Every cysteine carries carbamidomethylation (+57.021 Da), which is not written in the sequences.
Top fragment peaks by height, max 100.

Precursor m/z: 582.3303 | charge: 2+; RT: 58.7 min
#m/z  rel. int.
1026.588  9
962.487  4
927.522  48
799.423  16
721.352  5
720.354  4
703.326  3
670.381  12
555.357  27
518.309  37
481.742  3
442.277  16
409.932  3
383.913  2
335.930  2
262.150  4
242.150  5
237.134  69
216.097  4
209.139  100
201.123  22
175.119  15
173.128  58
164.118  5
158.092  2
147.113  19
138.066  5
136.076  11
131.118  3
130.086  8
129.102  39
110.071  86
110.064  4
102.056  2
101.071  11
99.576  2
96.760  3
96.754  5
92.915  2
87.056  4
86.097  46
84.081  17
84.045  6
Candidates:
  HVKEDIPLGR: 0.99
Calculated mass: 1162.6459 Da
Precursor error: +0.2 ppm
Matched intensity: 63%
Backbone bonds with an ion: 7 of 9
Protein: Peroxisomal 2,4-dienoyl-CoA reductase [(3E)-enoyl-CoA-producing] (TRIADDRAFT_31628, B3S9I0)
Location: 225-234
Measured neutral mass: 1162.646 Da
Order taken from the database: P7-G9
Fragment ions: 175.119 -> y1+, 442.277 -> y4+, 555.357 -> y5+, 670.381 -> y6+, 799.423 -> y7+, 927.522 -> y8+, 1026.588 -> y9+, 237.134 -> b2+, 158.092 -> y1-NH3+, 209.139 -> a2+, 84.045 -> immonium E-H2O, 84.081 -> immonium K-NH3, 86.097 -> immonium L/I, 102.056 -> immonium E, 110.071 -> immonium H

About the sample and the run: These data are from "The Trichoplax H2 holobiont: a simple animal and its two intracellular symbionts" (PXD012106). Sampled organism(s): Trichoplax sp. H2. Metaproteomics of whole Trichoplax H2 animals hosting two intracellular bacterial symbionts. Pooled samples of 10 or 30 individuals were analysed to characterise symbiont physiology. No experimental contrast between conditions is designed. Sample details: material: whole animals. Protein cleavage by trypsin. MS instrument: Q Exactive | fragmentation: HCD.